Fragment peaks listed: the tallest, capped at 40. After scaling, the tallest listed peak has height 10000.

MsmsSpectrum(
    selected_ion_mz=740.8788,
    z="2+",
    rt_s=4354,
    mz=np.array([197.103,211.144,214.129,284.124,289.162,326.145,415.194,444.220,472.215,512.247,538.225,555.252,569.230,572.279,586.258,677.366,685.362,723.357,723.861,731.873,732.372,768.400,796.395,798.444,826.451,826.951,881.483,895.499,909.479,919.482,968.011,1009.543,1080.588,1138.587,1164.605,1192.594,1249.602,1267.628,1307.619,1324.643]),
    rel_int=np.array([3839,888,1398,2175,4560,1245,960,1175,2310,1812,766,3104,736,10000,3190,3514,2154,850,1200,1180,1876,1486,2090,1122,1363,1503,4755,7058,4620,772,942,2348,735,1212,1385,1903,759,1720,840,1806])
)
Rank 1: GREENPLLPGEGGR (high, 99%)
Modified residues: none
Intensity explained: 81%
Backbone bonds with an ion: 8 of 13
Protein's organism: Chlorobaculum tepidum
Neutral mass: 1479.743 Da
Peak assignments: 197.103 = b2-NH3 | 211.144 = PL internal | 214.129 = b2 | 284.124 = PGE internal | 289.162 = y3 | 326.145 = b3-NH3 | 415.194 = REE internal | 444.220 = a4 | 472.215 = b4 | 555.252 = y6-NH3 | 569.230 = b5-NH3 | 572.279 = y6 | 586.258 = b5 | 685.362 = y7 | 731.873 = precursor-H2O(2+) | 732.372 = precursor-NH3(2+) | 768.400 = a7 | 796.395 = b7 | 798.444 = y8 | 881.483 = a8 | 895.499 = y9 | 909.479 = b8 | 1009.543 = y10 | 1138.587 = y11 | 1164.605 = a11 | 1192.594 = b11 | 1267.628 = y12

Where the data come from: Sample from Chlorobaculum tepidum TLS. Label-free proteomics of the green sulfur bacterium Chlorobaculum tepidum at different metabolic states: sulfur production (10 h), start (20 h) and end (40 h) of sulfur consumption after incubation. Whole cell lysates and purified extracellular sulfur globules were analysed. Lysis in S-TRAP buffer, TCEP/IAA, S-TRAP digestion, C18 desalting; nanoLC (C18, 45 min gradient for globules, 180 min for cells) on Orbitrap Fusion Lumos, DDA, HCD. Sample conditions: material: whole cell lysate; time: 40 hours post incubation. The digestion used trypsin. Dissociation method: HCD.